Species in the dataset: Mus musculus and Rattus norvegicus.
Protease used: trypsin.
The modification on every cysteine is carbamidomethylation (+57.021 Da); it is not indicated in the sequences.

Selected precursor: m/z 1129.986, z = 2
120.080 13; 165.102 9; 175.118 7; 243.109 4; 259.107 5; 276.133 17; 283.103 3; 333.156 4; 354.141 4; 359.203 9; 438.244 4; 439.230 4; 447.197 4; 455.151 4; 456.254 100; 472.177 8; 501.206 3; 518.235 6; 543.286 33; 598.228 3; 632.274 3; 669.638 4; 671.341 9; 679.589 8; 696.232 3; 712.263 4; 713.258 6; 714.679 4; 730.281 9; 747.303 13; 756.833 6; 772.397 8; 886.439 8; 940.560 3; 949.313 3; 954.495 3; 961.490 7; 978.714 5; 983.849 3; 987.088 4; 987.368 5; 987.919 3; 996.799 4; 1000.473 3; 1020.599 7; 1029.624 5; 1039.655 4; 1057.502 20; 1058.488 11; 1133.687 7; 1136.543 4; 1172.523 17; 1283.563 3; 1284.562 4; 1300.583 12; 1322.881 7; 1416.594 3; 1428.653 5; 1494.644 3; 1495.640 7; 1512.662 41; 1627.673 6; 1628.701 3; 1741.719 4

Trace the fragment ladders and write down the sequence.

Precursor m/z 1129.986 at 2+ works out to 2257.957 Da neutral mass.

y ladder from the C-terminus, baseline water + proton = 19.018:
y1 175.118: +156.100 = R
y3 359.203: +184.085 = a gap that fits P + S (order open)
y4 456.254: +97.051 = P
y5 543.286: +87.032 = S
y6 671.341: +128.055 = Q
y7 772.397: +101.056 = T
y8 886.439: +114.042 = N
y9 1000.473: +114.034 = N
y10 1057.502: +57.029 = G
y11 1172.523: +115.021 = possibly D
y12 1300.583: +128.060 = Q
y14 1512.662: +212.079 = a gap that fits D + P (order open)
y15 1627.673: +115.011 = D
y16 1741.719: +114.046 = N
The gap from the last y ion to the whole peptide (MH+) is 517.25, which corresponds to an open gap

b series, read from the N-terminus, starting from a proton (1.007):
b2 276.133: +275.126 = a gap that fits F + Q, or K + M(+15.99) (order open)
b3 333.156: +57.023 = G
b4 447.197: +114.041 = N
b5 518.235: +71.038 = A
b6 632.274: +114.039 = N
b7 747.303: +115.029 = D

Putting the steps together: (275.126 Da)GNAND(212.079 Da)Q(115.021 Da)GNNTQSP(184.085 Da)R. This is not a full sequence.

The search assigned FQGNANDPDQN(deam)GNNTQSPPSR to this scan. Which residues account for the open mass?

275.126: FQ, 275.127 by calculation
212.079: PD, 212.080 by calculation
115.021: N(deam), 115.027 by calculation
184.085: PS, 184.085 by calculation
Peptide mass: 2257.958 Da (calculated).

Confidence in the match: firm, 98%
Peak identities: 120.080 (immonium F), 175.118 (y1), 243.109 (int(GNA)), 259.107 (b2-NH3), 276.133 (b2), 333.156 (b3), 359.203 (y3), 438.244 (y4-H2O), 439.230 (y4-NH3), 447.197 (b4), 456.254 (y4), 501.206 (b5-NH3), 518.235 (b5), 543.286 (y5), 632.274 (b6), 671.341 (y6), 730.281 (b7-NH3), 747.303 (b7), 756.833 (y14++), 772.397 (y7), 886.439 (y8), 1000.473 (y9), 1057.502 (y10), 1058.488 (y10 13C), 1172.523 (y11), 1283.563 (y12-NH3), 1284.562 (y12-NH3 13C), 1300.583 (y12), 1494.644 (y14-H2O), 1495.640 (y14-NH3), 1512.662 (y14), 1627.673 (y15), 1628.701 (y15 13C), 1741.719 (y16)